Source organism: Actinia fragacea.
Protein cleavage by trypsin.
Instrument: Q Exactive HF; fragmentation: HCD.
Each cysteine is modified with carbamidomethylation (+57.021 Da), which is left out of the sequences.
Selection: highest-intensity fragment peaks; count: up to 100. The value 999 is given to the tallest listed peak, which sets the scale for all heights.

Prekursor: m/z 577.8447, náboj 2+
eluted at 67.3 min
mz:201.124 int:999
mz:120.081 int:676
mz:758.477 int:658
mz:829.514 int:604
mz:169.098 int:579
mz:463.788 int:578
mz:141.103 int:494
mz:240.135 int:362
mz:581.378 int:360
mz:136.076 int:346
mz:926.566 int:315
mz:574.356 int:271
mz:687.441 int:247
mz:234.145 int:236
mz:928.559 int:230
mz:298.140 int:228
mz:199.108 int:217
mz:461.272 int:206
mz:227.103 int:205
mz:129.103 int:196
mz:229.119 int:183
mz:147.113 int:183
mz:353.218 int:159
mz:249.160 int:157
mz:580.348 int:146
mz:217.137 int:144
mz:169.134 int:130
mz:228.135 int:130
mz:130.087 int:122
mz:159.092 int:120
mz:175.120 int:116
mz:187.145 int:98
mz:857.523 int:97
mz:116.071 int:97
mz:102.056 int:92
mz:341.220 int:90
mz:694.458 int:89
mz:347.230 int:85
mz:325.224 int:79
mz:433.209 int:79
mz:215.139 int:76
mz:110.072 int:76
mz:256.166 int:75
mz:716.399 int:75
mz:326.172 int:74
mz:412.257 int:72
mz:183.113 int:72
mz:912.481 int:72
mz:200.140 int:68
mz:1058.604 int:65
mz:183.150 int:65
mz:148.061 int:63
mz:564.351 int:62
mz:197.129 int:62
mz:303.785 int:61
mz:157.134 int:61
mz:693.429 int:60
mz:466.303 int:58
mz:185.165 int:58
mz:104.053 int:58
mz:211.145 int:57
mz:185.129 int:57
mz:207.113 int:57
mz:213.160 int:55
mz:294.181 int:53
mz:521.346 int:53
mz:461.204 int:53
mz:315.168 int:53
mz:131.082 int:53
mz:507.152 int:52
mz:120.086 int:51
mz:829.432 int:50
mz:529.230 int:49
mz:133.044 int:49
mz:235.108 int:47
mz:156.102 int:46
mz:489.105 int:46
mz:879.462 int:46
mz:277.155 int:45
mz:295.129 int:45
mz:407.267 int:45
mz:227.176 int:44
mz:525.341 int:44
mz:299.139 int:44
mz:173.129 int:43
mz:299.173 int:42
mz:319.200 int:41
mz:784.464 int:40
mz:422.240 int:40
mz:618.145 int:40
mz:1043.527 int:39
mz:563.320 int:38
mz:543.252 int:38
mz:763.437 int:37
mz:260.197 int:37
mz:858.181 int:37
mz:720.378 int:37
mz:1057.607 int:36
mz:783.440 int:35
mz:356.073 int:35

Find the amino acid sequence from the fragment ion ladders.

Precursor m/z 577.8447, charge 2+, neutral mass 1153.675 Da.

The y series is read from the C-terminus and starts from water plus a proton (19.018):
y1 147.113: +128.095 = K
y2 234.145: +87.032 = S
y3 347.230: +113.085 = L/I
y4 461.272: +114.042 = N
y5 574.356: +113.084 = L/I
y6 687.441: +113.085 = L/I
y7 758.477: +71.036 = A
y8 829.514: +71.037 = A
y9 926.566: +97.052 = P
Step from the final y ion to the whole peptide (MH+): 228.12 = possibly D + L/I, or E + V

b series, N-terminal residue first, counted from a proton (1.007):
b2 229.119: +228.112 = possibly D + L/I, or E + V, or M + P
b3 326.172: +97.053 = P

Sequence with mass gaps: <gap 228.112>PAALLNLSK. Each L may be isoleucine.

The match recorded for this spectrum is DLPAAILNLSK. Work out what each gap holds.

Gap 228.112 -> DL (228.111)
Its calculated mass is 1153.671 Da, and the precursor gives 1153.675.

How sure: high, 99%
Peak assignments: 147.113 = y1, 234.145 = y2, 347.230 = y3, 461.272 = y4, 574.356 = y5, 687.441 = y6, 758.477 = y7, 829.514 = y8, 926.566 = y9, 463.788 = y9++, 229.119 = b2, 326.172 = b3, 129.103 = y1-H2O, 130.087 = y1-NH3, 563.320 = b6-H2O, 201.124 = a2, 240.135 = int. PAA, 256.166 = int. AAI, 315.168 = int. NLS, 341.220 = int. ILN, 353.218 = int. LPAA, 412.257 = int. AILN, 466.303 = int. PAAIL, 580.348 = int. PAAILN
Probably mixed in: IMEFFGITAK/2 at m/z 578.81, with 319.200 = y3, 783.440 = y7, 912.481 = y8, 1043.527 = y9